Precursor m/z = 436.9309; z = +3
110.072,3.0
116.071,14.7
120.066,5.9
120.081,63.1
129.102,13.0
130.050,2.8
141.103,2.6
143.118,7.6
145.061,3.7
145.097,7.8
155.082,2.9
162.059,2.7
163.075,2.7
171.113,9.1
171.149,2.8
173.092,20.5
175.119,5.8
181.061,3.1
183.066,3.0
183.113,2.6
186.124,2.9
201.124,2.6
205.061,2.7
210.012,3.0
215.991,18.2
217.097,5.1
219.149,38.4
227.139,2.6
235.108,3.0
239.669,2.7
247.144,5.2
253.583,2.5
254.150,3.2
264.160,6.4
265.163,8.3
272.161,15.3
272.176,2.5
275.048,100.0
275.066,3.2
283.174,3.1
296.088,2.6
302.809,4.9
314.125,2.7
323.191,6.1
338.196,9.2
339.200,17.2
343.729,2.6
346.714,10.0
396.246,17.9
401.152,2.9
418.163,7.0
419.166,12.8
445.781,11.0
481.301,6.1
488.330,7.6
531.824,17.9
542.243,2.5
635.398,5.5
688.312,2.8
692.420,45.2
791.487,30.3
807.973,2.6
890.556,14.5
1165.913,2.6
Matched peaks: 175.12: y1, 488.33: y4, 635.40: y5, 692.42: y6, 346.71: y6++, 791.49: y7, 396.25: y7++, 890.56: y8, 445.78: y8++, 481.30: y9++, 531.82: y10++, 247.14: b2, 338.20: y6-NH3++, 219.15: a2, 143.12: int AV-CO, 145.10: int TA-CO, 155.08: int TA-H2O, 171.11: int AV, 173.09: int TA, 183.11: int VT-H2O, 186.12: int GK, 201.12: int VT, 254.15: int VTA-H2O, 272.16: int VTA, 120.08: F immonium
Sequence: FVTAVVGFGKKR (99%)
Mods: none
Calculated monoisotopic mass: 1307.7714 Da
Precursor mass error: -0.4 ppm
Intensity explained: 55%
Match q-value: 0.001
Species: Arabidopsis thaliana

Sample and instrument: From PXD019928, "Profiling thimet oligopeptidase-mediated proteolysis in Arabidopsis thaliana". Species of origin: Arabidopsis thaliana. Recorded for this sample: strain: Col-0; material: leaf (rosette); time: 6 weeks; extract: TCA/acetone extract, SCX peptide enrichment. The digestion used trypsin. Acquisition was done on Q Exactive HF-X.